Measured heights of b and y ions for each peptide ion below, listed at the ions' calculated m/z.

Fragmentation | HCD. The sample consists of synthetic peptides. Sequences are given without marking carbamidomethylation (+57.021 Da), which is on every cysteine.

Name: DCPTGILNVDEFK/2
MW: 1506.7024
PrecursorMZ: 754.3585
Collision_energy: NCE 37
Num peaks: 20
147.113 31 y1
276.065 92 b2
294.181 74 y2
373.118 2 b3
376.185 4 y6++
423.224 34 y3
474.165 2 b4
489.269 1 y8++
531.187 10 b5
538.251 73 y4
616.830 11 y11++
637.319 44 y5
644.271 3 b6
751.362 73 y6
757.355 1 b7
864.446 100 y7
977.530 15 y8
1034.552 72 y9
1135.599 47 y10
1232.652 38 y11

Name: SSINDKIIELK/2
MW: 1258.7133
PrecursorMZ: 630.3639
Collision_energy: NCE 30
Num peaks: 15
147.113 52 y1
175.071 25 b2
260.197 53 y2
389.239 43 y3
486.790 15 y8++
502.324 43 y4
543.332 33 y9++
615.408 35 y5
645.320 17 b6
758.404 22 b7
858.529 10 y7
871.488 16 b8
972.572 100 y8
1000.531 14 b9
1085.656 20 y9

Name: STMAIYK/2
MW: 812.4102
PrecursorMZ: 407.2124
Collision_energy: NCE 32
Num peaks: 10
147.113 37 y1
189.087 30 b2
310.176 100 y2
313.173 1 y5++
320.127 3 b3
391.165 3 b4
423.260 22 y3
494.297 50 y4
625.338 51 y5
726.385 7 y6

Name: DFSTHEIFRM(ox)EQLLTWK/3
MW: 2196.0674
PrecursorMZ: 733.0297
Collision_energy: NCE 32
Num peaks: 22
147.113 100 y1
263.103 48 b2
333.192 73 y2
350.135 15 b3
434.240 48 y3
547.324 11 y4
567.272 5 b9++
588.241 10 b5
610.826 6 y9++
717.284 15 b6
740.903 11 y11++
769.341 53 b12++
805.424 28 y12++
825.883 38 b13++
830.368 14 b7
873.953 21 y13++
882.425 13 b14++
917.509 14 y7
924.477 36 y14++
932.949 6 b15++
967.993 31 y15++
1041.527 5 y16++

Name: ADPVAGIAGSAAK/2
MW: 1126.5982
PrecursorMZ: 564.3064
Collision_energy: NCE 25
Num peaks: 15
187.071 3 b2
284.124 5 b3
383.193 5 b4
433.241 3 y5
454.230 8 b5
471.274 100 y11++
504.278 5 y6
511.251 2 b6
528.788 2 y12++
617.362 2 y7
624.335 2 b7
674.383 13 y8
745.420 17 y9
844.489 2 y10
941.541 3 y11

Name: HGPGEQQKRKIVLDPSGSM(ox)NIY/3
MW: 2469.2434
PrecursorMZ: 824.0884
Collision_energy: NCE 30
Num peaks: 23
182.081 6 y1
195.088 36 b2
295.165 8 y2
478.204 3 b5
573.810 2 b10++
606.263 2 b6
630.352 6 b11++
679.886 9 b12++
734.322 3 b7
736.428 16 b13++
793.942 100 b14++
842.468 2 b15++
884.382 12 y8
885.984 8 b16++
914.495 10 b17++
958.011 12 b18++
1031.529 9 b19++
1088.550 22 b20++
1090.062 4 y19++
1138.589 2 y20++
1145.092 2 b21++
1167.099 2 y21++
1586.876 4 b14

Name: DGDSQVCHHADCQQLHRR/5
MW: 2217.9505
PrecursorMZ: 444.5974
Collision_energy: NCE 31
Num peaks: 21
173.056 25 b2
175.119 31 y1
234.643 3 y3++
288.083 10 b3
291.185 16 y4++
355.214 17 y5++
375.115 2 b4
419.244 11 y6++
440.883 23 y10+++
468.279 3 y3
486.569 37 y11+++
499.259 53 y7++
539.913 46 y12+++
556.773 29 y8++
572.935 45 y13+++
592.291 70 y9++
644.632 14 y15+++
660.821 100 y10++
729.350 28 y11++
809.365 13 y12++
858.900 3 y13++

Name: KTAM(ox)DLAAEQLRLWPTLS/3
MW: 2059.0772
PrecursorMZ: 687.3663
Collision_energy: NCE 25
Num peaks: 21
106.050 8 y1
219.134 20 y2
320.182 1 y3
409.707 1 b8++
417.234 42 y4
474.229 2 b9++
538.258 2 b10++
594.800 2 b11++
603.314 4 y5
672.851 9 b12++
676.333 2 b6
729.393 24 b13++
747.371 4 b7
806.938 1 y14++
818.408 3 b8
822.432 100 b14++
870.959 2 b15++
872.499 2 y7
921.483 62 b16++
978.025 8 b17++
985.583 1 y8

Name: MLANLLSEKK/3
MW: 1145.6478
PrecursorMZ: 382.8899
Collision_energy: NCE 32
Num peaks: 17
147.113 46 y1
245.132 25 b2
246.145 3 y4++
275.208 66 y2
302.687 3 y5++
316.169 17 b3
404.250 13 y3
416.250 7 y7++
430.212 19 b4
451.769 8 y8++
491.282 100 y4
508.311 3 y9++
543.296 13 b5
604.366 50 y5
717.451 21 y6
831.493 23 y7
902.531 14 y8

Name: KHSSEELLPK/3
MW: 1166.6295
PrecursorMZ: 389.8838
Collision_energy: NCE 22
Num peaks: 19
147.113 18 y1
235.670 7 y4++
244.166 100 y2
266.161 7 b2
285.138 14 b5++
349.659 36 b6++
353.193 4 b3
357.250 46 y3
406.201 29 b7++
462.743 21 b8++
470.334 39 y4
511.269 4 b9++
520.275 7 y9++
569.268 7 b5
599.376 25 y5
698.310 18 b6
728.419 7 y6
811.394 18 b7
924.479 7 b8

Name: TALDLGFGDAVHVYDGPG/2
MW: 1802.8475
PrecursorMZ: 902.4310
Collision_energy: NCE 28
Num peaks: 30
173.092 100 y2
230.114 24 y3
286.176 17 b3
345.140 7 y4
401.203 69 b4
508.204 7 y5
514.287 11 b5
571.309 12 b6
599.299 1 b12++
607.272 3 y6
702.333 3 y14++
718.377 7 b7
744.331 33 y7
816.389 5 y16++
843.400 6 y8
890.425 3 b9
914.437 12 y9
961.463 2 b10
1029.464 8 y10
1060.531 2 b11
1086.485 45 y11
1197.590 6 b12
1233.553 24 y12
1290.575 74 y13
1296.658 6 b13
1403.659 20 y14
1459.722 9 b14
1518.686 18 y15
1574.749 7 b15
1631.770 11 y16

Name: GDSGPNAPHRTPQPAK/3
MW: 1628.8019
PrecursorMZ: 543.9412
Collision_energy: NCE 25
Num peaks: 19
147.113 2 y1
173.056 17 b2
260.088 7 b3
315.203 4 y3
317.109 5 b4
399.235 3 y7++
467.764 2 y8++
495.231 1 b10++
516.291 29 y9++
540.314 3 y5
545.755 1 b11++
551.809 11 y10++
599.242 2 b7
608.831 8 y11++
641.362 1 y6
657.357 100 y12++
685.868 66 y13++
729.384 76 y14++
742.355 3 b15++

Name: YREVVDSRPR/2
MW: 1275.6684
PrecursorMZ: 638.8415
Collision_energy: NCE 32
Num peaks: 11
175.119 2 y1
272.172 6 y2
320.172 3 b2
503.259 1 b8++
515.305 22 y4
548.283 1 b4
551.786 4 b9++
630.332 100 y5
762.378 30 b6
957.511 3 y8
1005.511 2 b8